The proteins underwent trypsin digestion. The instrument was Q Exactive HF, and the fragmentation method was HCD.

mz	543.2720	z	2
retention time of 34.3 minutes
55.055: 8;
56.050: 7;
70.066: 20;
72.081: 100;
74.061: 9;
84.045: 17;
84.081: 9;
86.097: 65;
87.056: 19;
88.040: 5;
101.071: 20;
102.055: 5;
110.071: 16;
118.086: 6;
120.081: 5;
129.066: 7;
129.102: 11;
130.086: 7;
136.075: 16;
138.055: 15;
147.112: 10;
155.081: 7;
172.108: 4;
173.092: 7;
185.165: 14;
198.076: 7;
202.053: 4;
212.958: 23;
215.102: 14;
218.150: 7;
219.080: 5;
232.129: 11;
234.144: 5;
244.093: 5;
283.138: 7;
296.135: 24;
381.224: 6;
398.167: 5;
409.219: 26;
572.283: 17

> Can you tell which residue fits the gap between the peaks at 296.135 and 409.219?
For a gap of 113.084, the match is leucine or isoleucine (L/I), with residue mass 113.084.

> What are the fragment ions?
y1 +V = 118.086 | y2 +N = 232.129 | b3 +GTH = 296.135 | b4 +I = 409.219 | b5 +Y = 572.283 | y2-NH3 = 215.102 | a4 = 381.224 | int(PG) = 155.081 | int(PGQ) = 283.138 | Imm-P = 70.066 | Imm-V = 72.081 | Imm-T = 74.061 | Imm-Q-NH3 = 84.045 | Imm-L/I = 86.097 | Imm-N = 87.056 | Imm-Q = 101.071 | Imm-H = 110.071 | Imm-Y = 136.075

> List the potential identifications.
GTHIYPGQNV
ID confidence: 0.99

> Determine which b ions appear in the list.
b3, b4 and b5.